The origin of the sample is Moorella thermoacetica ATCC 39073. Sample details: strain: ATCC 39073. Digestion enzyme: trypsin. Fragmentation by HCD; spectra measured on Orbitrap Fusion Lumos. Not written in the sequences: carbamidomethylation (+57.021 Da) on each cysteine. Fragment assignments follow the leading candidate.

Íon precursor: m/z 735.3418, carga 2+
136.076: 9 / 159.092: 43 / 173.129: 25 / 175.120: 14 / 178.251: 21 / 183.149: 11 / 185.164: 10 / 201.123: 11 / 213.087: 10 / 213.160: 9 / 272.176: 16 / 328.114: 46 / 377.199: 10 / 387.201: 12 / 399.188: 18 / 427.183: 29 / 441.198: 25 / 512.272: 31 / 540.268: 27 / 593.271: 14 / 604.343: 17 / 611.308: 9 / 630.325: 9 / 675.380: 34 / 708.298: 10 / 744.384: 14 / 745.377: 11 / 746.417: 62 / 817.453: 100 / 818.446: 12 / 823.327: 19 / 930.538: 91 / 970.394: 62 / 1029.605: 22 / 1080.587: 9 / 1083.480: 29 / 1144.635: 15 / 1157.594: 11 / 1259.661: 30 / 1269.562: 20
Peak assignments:
* 175.120 = y1 +R
* 377.199 = y3 +MA
* 593.271 = y5 +TD
* 708.298 = y6 +D
* 823.327 = y7 +D
* 970.394 = y8 +F
* 1083.480 = y9 +L
* 1269.562 = y10 +W
* 201.123 = b2 +TV
* 387.201 = b3 +W
* 173.129 = a2
* 159.092 = imm W
First choice: TVWLFDDTDMAR 0.99
Modifications: none | Chemical formula: C65H96N16O21S | Calculated monoisotopic mass: 1468.6657 Da | Mass error: +2.3 ppm | Intensity explained: 28% | Bonds covered: 8 of 11 | Measured neutral mass: 1468.669 Da | Order taken from the database: T1-V2, T8-D9, M10-A11
Looks chimeric with: LPDDVLAAATSLAGR (2+), giving b4 441.198, b5 540.268, y6 604.343, y7 675.380, y8 746.417, y9 817.453, y10 930.538, y11 1029.605, y12 1144.635, y13 1259.661